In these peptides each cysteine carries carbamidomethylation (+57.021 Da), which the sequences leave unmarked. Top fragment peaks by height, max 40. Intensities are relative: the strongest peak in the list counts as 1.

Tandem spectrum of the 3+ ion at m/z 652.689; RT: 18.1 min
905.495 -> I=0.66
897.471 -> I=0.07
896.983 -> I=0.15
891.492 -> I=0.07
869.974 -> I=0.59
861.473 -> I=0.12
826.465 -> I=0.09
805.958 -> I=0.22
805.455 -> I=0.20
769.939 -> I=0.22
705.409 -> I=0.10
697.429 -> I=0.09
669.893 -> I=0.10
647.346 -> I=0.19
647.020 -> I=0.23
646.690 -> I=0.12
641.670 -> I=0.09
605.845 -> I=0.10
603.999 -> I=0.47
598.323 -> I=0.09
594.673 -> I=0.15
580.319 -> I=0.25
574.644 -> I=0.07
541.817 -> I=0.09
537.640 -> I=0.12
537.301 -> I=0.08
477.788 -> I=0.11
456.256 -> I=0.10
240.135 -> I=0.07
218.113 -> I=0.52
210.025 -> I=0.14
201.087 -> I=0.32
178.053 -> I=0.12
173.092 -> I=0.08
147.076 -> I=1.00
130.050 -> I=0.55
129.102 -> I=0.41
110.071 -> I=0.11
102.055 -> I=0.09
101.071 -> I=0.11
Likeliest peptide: GRLEKIEKQQKAEAEAQ
Estimated confidence: 99%
PTMs: none
Molecular formula: C82H142N26O29
Cleavages seen: 12 of 16
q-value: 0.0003
From protein: RNA-binding Raly-like protein (RALYL, Q86SE5)
Location: 215-231
Order not shown by the fragments: G1-E4, K5-I6
Matched peaks:
101.071,imm(Q)
102.055,imm(E)
130.050,y(1)-NH3
147.076,y(1)
201.087,y(2)-NH3
218.113,y(2)
456.256,b(4)
477.788,b(8)++
541.817,b(9)++
605.845,b(10)++
646.690,parent-H2O+++
647.020,parent-NH3+++
669.893,b(11)++
697.429,b(6)
705.409,b(12)++
769.939,b(13)++
805.455,b(14)++
805.958,b(14)++ 13C
826.465,b(7)
861.473,b(15)-NH3++
869.974,b(15)++
896.983,b(16)-NH3++
905.495,b(16)++

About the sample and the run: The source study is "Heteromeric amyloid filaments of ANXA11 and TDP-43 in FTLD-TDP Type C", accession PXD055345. The sample was prepared from Homo sapiens. The sample: material: prefrontal cortex, sarkosyl-insoluble filament extract; clinical group: FTLD-TDP type C; extract: sarkosyl-insoluble, chymotrypsin digest; fraction: 1. Digestion was done with chymotrypsin. Setup: Q Exactive Plus, HCD.